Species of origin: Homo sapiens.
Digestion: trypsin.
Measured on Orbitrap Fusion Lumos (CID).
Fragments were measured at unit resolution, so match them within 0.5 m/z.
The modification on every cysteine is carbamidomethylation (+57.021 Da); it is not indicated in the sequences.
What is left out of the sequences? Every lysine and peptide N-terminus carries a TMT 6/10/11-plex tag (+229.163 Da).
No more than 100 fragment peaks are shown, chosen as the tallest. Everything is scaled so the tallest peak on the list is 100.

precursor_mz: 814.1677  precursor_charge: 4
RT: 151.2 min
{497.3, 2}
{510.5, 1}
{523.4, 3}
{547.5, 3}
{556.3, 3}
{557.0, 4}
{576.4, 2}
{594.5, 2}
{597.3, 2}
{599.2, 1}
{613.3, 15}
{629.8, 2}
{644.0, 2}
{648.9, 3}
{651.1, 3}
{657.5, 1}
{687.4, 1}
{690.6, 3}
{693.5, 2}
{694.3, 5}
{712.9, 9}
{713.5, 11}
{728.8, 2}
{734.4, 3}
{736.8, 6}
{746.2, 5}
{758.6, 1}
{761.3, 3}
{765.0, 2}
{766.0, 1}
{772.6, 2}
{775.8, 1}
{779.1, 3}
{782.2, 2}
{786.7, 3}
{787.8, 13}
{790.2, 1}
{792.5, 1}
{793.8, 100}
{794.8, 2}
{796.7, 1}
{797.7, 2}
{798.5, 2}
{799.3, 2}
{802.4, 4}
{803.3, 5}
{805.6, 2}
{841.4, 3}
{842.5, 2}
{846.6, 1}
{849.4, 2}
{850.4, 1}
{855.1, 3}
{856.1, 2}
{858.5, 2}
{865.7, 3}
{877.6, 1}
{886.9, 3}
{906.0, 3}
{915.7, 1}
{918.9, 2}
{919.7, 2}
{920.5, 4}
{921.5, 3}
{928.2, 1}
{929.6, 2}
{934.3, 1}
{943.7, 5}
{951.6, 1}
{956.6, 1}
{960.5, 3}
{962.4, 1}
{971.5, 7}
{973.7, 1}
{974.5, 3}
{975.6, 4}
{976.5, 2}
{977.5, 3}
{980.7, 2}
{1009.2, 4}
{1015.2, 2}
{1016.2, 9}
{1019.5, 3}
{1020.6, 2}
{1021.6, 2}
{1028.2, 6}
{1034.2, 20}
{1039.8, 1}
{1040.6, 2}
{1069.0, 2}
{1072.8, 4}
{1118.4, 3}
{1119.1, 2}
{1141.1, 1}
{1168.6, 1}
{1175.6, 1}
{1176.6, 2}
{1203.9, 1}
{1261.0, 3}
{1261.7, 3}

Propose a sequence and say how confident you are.
NETLDATHLAEFHQIEGVVADHGLTLGH
P(correct): 0.99
Alternatives: -

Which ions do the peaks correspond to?
597.3 -> y6, 613.3 -> b14^3 or b9^2, 712.9 -> b11^2 or b17^3, 734.4 -> y7, 802.4 -> b5, 920.5 -> y9, 974.5 -> b7, 1019.5 -> y10, 1020.6 -> y10 iso1

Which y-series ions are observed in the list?
y6, y7, y9 and y10.